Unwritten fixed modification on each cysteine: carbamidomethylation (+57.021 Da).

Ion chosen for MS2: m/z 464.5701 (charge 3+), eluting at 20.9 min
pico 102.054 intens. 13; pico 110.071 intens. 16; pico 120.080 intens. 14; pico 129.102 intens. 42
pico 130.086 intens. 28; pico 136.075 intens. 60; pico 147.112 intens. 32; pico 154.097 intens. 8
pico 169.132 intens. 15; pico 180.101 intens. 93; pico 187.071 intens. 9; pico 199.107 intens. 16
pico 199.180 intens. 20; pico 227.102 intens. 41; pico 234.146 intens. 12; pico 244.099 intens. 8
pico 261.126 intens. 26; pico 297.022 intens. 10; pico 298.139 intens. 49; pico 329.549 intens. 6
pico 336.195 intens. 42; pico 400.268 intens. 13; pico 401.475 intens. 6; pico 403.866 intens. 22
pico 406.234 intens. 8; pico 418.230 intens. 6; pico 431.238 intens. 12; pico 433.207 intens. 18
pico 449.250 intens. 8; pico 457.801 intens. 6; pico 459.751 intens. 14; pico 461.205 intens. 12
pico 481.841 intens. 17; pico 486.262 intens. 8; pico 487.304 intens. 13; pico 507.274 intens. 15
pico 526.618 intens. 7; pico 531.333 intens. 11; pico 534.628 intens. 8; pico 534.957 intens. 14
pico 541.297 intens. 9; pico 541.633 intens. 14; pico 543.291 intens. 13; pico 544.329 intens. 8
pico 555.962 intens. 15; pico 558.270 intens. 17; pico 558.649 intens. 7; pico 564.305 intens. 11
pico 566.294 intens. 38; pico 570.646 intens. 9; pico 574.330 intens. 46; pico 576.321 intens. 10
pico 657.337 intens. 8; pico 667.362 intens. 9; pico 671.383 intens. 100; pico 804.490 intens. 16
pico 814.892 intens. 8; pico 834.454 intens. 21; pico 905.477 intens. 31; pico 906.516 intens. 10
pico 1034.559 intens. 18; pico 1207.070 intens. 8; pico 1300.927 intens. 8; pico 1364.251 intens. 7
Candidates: {"LM(ox)PEAYPSSPRK": 0.99}
Chemical formula: C61H98N16O19S | Calculated monoisotopic mass: 1390.6915 Da | Share of listed intensity explained: 48% | Bonds covered: 8 of 11 | Protein: Signal-induced proliferation-associated 1-like protein 1 (SIPA1L1, O43166) | Protein positions: 154-165 | Taxon: Homo sapiens | Measured neutral mass: 1390.688 Da
Marked peaks:
| m/z | ion |
|---|---|
| 102.054 | imm. E |
| 129.102 | y1-H2O |
| 130.086 | y1-NH3 |
| 136.075 | imm. Y |
| 147.112 | y1 |
| 261.126 | b2 |
| 298.139 | internal PEA |
| 336.195 | y6++ |
| 400.268 | y3 |
| 461.205 | internal PEAY |
| 487.304 | y4 |
| 558.270 | b5 |
| 566.294 | y10++ |
| 574.330 | y5 |
| 671.383 | y6 |
| 834.454 | y7 |
| 905.477 | y8 |

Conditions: Derived from Homo sapiens. The technique used to fragment the peptides was HCD.